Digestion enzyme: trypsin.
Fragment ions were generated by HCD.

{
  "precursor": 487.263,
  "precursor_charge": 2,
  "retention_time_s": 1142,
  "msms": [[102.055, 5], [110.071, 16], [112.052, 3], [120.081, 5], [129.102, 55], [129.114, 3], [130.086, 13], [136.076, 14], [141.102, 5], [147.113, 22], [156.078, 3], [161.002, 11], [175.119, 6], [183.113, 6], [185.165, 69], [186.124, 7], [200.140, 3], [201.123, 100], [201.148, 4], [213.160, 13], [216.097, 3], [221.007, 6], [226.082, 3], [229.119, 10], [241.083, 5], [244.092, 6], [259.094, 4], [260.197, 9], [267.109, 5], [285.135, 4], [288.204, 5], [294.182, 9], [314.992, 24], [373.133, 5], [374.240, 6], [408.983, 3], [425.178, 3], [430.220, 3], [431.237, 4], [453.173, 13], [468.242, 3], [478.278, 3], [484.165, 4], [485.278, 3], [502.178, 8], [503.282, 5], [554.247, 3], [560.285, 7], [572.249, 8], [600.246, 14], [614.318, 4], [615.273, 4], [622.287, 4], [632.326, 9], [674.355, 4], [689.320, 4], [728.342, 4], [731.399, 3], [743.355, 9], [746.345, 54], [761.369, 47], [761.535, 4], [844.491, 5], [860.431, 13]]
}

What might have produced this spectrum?
1) LVEEENIK | confident

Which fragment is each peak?
  102.055 E immonium
  129.102 y1-H2O
  130.086 y1-NH3
  147.113 y1
  185.165 a2
  213.160 b2
  260.197 y2
  373.133 int(EEN)
  374.240 y3
  502.178 int(EEEN)
  503.282 y4
  614.318 y5-H2O
  632.326 y5
  743.355 y6-H2O
  761.369 y6
  860.431 y7

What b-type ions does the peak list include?
b2.

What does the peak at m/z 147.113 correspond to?
The peak at m/z 147.113 comes from y1, that is, the last residue (K), charge 1+.

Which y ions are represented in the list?
y1, y2, y3, y4, y5, y6 and y7.